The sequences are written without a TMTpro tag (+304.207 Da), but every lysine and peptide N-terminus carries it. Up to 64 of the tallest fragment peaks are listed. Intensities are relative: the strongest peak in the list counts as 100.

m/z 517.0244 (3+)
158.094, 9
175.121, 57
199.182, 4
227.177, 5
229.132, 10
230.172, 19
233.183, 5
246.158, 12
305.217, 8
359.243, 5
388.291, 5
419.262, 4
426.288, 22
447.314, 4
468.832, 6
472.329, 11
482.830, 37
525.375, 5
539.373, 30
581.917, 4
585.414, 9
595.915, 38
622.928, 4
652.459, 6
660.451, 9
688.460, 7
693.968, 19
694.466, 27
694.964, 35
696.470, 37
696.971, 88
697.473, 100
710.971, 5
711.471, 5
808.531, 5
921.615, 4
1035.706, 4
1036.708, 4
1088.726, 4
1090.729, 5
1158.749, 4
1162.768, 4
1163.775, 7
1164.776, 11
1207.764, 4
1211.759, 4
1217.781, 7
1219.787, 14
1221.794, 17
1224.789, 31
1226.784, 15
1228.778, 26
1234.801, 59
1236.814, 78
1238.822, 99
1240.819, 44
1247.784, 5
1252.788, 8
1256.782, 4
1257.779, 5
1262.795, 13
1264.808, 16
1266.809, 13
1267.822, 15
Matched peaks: 175.121 (y(1) +R) | 246.158 (y(2) +A) | 359.243 (y(3) +I) | 472.329 (y(4) +L) | 585.414 (y(5) +I) | 419.262 (b(1) +N) | 426.288 (b(2)^2 +K) | 482.830 (b(3)^2 +L) | 539.373 (b(4)^2 +I) | 595.915 (b(5)^2 +L) | 652.459 (b(6)^2 +I) | 158.094 (y(1)-NH3) | 229.132 (y(2)-NH3) | 305.217 (tag ion)
Putative IDs: {"NKLILIAR": 0.99}
Mods: only the fixed ones; Molecular formula: C59[13C]14H131N15[15N]4O16; Precursor error: +9.1 ppm; Cleavages seen: 7 of 7; From protein: 4-aminobutyrate aminotransferase, mitochondrial (Abat, P61922); Location: 451-458; Organism: Mus musculus; Residues the ladder does not order: none

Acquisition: Derived from Mus musculus. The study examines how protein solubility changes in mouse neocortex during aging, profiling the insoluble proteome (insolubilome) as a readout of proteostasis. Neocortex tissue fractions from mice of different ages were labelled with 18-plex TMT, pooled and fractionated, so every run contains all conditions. Experimental condition: run type: fraction series; material: neocortex; fraction: basic pH fraction 42. Peptides were produced with trypsin as the protease. Instrument: Orbitrap Exploris 480, HCD.